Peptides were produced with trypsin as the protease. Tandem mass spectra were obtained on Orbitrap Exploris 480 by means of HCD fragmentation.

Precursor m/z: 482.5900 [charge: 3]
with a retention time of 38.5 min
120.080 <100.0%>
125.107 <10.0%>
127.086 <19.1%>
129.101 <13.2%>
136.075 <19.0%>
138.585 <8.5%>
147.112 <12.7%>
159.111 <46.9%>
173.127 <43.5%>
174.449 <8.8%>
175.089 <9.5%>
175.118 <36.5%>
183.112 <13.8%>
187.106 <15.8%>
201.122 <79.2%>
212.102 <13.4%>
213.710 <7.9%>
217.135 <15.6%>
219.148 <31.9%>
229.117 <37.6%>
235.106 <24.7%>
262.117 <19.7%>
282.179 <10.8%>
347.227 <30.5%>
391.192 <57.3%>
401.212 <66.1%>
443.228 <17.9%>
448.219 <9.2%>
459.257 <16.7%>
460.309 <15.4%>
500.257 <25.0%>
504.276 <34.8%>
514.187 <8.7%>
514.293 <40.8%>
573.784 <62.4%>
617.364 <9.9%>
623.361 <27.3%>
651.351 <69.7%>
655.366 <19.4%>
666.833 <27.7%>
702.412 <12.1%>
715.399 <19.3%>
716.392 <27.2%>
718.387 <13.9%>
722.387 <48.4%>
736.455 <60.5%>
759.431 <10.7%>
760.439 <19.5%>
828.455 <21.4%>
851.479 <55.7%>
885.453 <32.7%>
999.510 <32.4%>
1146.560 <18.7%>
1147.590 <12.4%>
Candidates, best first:
- LSVFNYAHLPER: 99%
Molecular formula: C67H100N18O18; Precursor mass error: +1.3 ppm; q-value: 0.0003; Measured neutral mass: 1444.748 Da; Order not fixed by the main ion series: P10-E11
Peaks accounted for:
mz,ion
175.12,y1
401.21,y3
514.29,y4
651.35,y5
722.39,y6
885.45,y7
443.23,y7++
500.26,y8++
1146.56,y9
573.78,y9++
666.83,y11++
201.12,b2
183.11,b2-H2O
282.18,b3-H2O
173.13,a2
159.11,internal SV-CO
187.11,internal SV
235.11,internal YA
262.12,internal FN
448.22,internal SVFN
120.08,immonium F
136.08,immonium Y